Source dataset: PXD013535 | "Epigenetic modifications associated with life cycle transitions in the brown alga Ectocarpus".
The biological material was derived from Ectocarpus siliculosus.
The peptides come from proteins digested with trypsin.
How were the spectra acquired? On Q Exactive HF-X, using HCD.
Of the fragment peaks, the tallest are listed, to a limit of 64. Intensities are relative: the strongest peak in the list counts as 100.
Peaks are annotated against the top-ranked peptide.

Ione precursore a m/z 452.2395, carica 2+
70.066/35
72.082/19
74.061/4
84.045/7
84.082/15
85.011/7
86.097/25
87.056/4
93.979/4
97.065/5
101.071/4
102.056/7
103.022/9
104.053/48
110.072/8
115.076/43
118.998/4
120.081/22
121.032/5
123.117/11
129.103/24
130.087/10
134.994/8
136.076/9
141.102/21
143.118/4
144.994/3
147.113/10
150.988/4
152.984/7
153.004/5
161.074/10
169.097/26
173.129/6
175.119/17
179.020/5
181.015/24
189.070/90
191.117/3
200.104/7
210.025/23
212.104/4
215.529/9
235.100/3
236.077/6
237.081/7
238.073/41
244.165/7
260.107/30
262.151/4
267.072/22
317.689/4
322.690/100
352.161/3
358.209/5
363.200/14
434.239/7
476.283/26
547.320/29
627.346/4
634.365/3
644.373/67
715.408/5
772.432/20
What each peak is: 175.12 y1; 262.15 y2; 363.20 y3; 476.28 y4; 547.32 y5; 644.37 y6; 322.69 y6(2+); 715.41 y7; 358.21 y7(2+); 772.43 y8; 189.07 b2; 260.11 b3; 627.35 y6-NH3; 161.07 a2; 141.10 internal-AP-CO; 169.10 internal-AP; 70.07 Imm-P; 74.06 Imm-T; 86.10 Imm-L/I; 104.05 Imm-M
Call: MGAPALTSR, firm
Mods: none | Formula: C37H66N12O12S | Intensity explained: 57% | Backbone bonds with an ion: 8 of 8 | Protein's organism: Ectocarpus siliculosus | Residues whose order the peaks leave open: none